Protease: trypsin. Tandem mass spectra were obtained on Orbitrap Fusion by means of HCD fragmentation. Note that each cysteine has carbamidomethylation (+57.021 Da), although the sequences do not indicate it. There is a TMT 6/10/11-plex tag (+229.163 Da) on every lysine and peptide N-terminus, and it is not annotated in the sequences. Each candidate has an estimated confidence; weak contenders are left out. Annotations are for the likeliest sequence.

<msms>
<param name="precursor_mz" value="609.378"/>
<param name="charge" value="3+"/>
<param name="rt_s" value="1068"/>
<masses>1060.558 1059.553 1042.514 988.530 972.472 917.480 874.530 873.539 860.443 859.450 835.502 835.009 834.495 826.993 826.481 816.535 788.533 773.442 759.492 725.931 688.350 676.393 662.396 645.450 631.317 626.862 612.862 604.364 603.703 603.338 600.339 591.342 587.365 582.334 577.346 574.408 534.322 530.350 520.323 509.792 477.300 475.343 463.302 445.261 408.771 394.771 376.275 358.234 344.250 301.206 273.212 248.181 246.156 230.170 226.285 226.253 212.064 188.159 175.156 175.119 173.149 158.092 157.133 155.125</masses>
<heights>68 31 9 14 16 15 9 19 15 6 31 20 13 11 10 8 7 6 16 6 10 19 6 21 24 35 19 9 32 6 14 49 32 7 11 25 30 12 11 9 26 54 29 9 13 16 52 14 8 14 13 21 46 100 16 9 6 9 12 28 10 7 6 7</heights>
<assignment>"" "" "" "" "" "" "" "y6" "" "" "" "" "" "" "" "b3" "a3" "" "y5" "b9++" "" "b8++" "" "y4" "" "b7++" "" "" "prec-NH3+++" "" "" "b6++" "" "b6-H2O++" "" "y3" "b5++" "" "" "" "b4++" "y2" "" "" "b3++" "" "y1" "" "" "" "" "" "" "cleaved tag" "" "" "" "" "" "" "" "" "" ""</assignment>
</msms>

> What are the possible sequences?
KQTHNNAVVK - firm

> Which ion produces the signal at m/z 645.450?
That's y4 at m/z 645.450, in other words the last 4 residues (AVVK), charge 1+.

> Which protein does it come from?
Hexokinase-1 (HK1, P19367), residues 501 to 510.